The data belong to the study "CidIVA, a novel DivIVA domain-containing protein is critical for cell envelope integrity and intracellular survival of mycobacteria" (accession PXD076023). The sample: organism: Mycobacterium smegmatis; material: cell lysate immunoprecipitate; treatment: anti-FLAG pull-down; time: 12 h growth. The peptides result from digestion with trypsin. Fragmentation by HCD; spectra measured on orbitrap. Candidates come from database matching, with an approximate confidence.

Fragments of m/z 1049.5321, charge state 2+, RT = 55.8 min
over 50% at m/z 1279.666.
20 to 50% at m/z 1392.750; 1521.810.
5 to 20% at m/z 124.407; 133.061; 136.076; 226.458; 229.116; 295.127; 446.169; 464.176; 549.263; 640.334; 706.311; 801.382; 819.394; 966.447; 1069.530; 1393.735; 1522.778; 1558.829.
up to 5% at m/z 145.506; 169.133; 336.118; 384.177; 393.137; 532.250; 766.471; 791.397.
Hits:
  AGYGDIELPIFEDTALFAR (90%)
Precursor error: +3.7 ppm; Explained intensity: 71%; Backbone bonds with an ion: 5 of 18; Precursor neutral mass: 2097.050 Da; Order taken from the database: A1-D5, P9-I10, F11-R19
Peaks accounted for: immonium Y = 136.076; internal DI = 229.116; internal YGD = 336.118; internal GYGD = 393.137; b5-H2O = 446.169; b5 = 464.176; y11²⁺ = 640.334; b7 = 706.311; a8 = 791.397; b8-H2O = 801.382; b8 = 819.394; y9 = 1069.530; y11 = 1279.666; y12 = 1392.750; y13 = 1521.810